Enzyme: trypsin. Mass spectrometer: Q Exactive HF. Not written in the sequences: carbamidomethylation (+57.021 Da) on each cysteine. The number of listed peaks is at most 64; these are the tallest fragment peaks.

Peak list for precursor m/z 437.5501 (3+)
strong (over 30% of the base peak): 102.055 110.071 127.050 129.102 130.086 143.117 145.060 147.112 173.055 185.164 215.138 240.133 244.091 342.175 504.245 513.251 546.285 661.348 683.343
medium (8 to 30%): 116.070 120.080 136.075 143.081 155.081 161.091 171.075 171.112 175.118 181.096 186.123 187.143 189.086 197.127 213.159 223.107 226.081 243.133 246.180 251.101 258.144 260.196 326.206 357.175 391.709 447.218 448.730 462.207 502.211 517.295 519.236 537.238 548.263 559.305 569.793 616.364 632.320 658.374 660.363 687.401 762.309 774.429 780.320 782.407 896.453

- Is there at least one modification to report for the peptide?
  Nope.

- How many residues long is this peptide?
  It has 12 residues.

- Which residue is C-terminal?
  K, lysine.

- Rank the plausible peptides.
  DGLENVHGENVK
Estimated probability: 99%

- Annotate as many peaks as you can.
  504.245 (y9-H2O²⁺), 546.285 (y5), 147.112 (y1), 683.343 (y6), 129.102 (y1-H2O), 513.251 (y9²⁺), 342.175 (y6²⁺), 143.117 (int. GL-CO), 110.071 (Imm-H), 145.060 (a2), 130.086 (y1-NH3), 244.091 (int. EN), 215.138 (int. LE-CO), 102.055 (Imm-E), 173.055 (b2), 448.730 (y8²⁺), 391.709 (y7²⁺), 243.133 (int. LE), 782.407 (y7), 226.081 (int. EN-H2O), 569.793 (y10²⁺), 357.175 (int. LEN), 171.112 (int. GL), 258.144 (a3), 896.453 (y8), 246.180 (y2)

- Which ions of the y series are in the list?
  y1, y2, y5, y6, y7, y8, y9 and y10.

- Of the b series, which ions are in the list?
  b2.

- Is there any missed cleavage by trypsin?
  Zero.